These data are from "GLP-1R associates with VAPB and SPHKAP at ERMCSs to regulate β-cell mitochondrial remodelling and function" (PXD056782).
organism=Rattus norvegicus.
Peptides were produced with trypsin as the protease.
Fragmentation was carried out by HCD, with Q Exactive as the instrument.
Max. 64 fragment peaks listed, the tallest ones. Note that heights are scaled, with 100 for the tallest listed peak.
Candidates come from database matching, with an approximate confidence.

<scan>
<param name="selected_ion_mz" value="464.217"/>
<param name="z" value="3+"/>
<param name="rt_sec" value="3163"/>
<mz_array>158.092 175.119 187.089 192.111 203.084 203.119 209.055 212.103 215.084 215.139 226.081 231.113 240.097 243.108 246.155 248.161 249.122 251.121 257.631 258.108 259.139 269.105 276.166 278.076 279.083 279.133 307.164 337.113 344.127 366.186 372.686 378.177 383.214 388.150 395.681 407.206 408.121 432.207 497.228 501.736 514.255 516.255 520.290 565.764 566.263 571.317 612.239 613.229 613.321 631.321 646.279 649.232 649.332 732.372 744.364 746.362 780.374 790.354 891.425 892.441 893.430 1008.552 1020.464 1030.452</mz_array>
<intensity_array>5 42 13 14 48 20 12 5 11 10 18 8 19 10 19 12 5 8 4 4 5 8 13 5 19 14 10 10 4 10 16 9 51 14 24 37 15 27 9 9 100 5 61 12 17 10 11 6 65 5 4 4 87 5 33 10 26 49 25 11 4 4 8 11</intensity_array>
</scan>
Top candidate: NQQEFMVMHAR
Reliability: firm
Monoisotopic mass: 1389.6282 Da
Bond coverage: 9 of 10
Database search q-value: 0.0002
Measured neutral mass: 1389.629 Da
Fragment annotation: 158.092 -> y1-NH3 | 175.119 -> y1 | 192.111 -> y3^2+ | 226.081 -> b2-NH3 | 240.097 -> QE-H2O internal | 243.108 -> b2 | 246.155 -> y2 | 257.631 -> y4^2+ | 258.108 -> QE internal | 269.105 -> MH internal | 307.164 -> y5^2+ | 366.186 -> y3-NH3 | 372.686 -> y6^2+ | 383.214 -> y3 | 497.228 -> y4-NH3 | 501.736 -> y8-H2O^2+ | 514.255 -> y4 | 565.764 -> y9-H2O^2+ | 613.321 -> y5 | 744.364 -> y6 | 891.425 -> y7 | 1020.464 -> y8
Further peaks fit a co-eluting peptide: M[Oxidation]MEIMTR (2+), giving 276.166 -> y2 | 279.083 -> b2 | 407.206 -> y3 | 520.290 -> y4 | 649.332 -> y5 | 780.374 -> y6